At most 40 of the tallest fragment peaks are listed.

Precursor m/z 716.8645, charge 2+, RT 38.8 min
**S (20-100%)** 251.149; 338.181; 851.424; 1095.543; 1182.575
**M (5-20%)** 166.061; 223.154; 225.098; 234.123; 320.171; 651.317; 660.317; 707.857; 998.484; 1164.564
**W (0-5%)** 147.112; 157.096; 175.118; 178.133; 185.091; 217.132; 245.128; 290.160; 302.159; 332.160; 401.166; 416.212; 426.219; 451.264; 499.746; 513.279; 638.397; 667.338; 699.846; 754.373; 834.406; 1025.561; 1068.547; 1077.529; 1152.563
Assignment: LHSPFPSSEIYR - very strong, 99%
Mods: none | Molecular formula: C66H97N17O19 | Monoisotopic mass: 1431.7147 Da | Precursor error: -0.2 ppm | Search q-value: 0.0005 | Specificity: one end was not made by the enzyme
Ion assignments: 1095.543: b(10), 1182.575: y(10), 251.149: b(2), 338.181: b(3), 851.424: y(7), 1164.564: y(10)-H2O, 707.857: precursor-H2O++, 225.098: internal HS, 320.171: b(3)-H2O, 651.317: y(11)-H2O++, 223.154: a(2), 998.484: y(8), 660.317: y(11)++, 175.118: y(1), 1077.529: b(10)-H2O, 451.264: y(3), 217.132: internal PF-CO, 426.219: y(7)++, 401.166: internal PSSE, 754.373: y(6), 245.128: internal PF, 185.091: internal SP, 667.338: y(5), 157.096: internal SP-CO, 332.160: internal SPF, 499.746: y(8)++

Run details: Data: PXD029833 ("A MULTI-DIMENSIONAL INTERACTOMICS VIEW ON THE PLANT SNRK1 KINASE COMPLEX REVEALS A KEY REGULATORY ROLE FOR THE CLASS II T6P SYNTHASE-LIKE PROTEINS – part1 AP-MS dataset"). The sample is from Arabidopsis thaliana. GSrhino tag affinity purification on IgG magnetic beads from total protein extracts (some with DSP cross-linking or digitonin, or TAP), on-bead or in-solution Trypsin/Lys-C digestion, label-free LC-MS/MS on LTQ Orbitrap Velos or Q Exactive. Enzyme: trypsin.